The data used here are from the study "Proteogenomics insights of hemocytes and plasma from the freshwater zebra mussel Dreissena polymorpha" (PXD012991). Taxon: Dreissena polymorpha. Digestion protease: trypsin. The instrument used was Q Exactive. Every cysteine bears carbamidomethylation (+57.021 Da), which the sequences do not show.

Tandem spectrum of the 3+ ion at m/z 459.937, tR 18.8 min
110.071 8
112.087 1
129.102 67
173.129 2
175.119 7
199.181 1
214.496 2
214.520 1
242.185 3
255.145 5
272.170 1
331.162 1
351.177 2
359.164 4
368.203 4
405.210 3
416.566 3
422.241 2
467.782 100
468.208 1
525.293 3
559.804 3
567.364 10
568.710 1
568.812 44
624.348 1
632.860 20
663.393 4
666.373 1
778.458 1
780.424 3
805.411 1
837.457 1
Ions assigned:
175.119 → y1
272.170 → y2
567.364 → y5
467.782 → y8^2+
525.293 → y9^2+
568.812 → y10^2+
632.860 → y11^2+
422.241 → y11^3+
242.185 → b2
255.145 → y2-NH3
559.804 → y10-H2O^2+
624.348 → y11-NH3^2+
331.162 → KSD internal
368.203 → PNR internal
663.393 → PNRPVV internal
112.087 → immonium R-NH3
Peptide candidates: {"IKSDPNRPVVPR": "99%"}
Modifications: none; Formula: C60H104N20O17; Monoisotopic mass: 1376.7888 Da; Cleavages seen: 7 of 11; Residues whose order the peaks leave open: P5-R7, P8-V10